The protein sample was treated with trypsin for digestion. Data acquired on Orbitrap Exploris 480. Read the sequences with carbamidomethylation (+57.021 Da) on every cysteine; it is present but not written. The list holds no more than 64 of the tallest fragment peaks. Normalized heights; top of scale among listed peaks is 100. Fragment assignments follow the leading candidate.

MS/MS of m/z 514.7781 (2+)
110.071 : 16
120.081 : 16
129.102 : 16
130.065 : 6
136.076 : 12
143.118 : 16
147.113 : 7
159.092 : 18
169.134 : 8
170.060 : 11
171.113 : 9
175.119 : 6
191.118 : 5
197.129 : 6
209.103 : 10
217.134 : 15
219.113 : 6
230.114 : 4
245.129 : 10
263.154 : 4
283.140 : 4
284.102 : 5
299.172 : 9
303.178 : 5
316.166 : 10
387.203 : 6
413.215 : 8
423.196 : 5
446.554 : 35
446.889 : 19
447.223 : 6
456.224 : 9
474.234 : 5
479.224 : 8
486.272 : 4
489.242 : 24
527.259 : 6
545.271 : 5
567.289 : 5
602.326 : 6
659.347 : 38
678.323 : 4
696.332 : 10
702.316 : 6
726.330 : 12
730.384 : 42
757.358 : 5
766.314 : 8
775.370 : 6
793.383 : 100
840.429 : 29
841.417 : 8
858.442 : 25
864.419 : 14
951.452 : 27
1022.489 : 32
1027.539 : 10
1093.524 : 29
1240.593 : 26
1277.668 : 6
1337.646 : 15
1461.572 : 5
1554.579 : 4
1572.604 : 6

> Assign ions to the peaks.
m/z 143.118: a2
m/z 171.113: b2
m/z 175.119: y1
m/z 299.172: b3
m/z 303.178: y3
m/z 489.242: y5
m/z 602.326: y6
m/z 659.347: y7
m/z 730.384: y8
m/z 840.429: y9-H2O
m/z 841.417: y9-NH3
m/z 858.442: y9

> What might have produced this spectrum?
AVQAGLGEAGR (99%)

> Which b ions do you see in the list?
b2 and b3.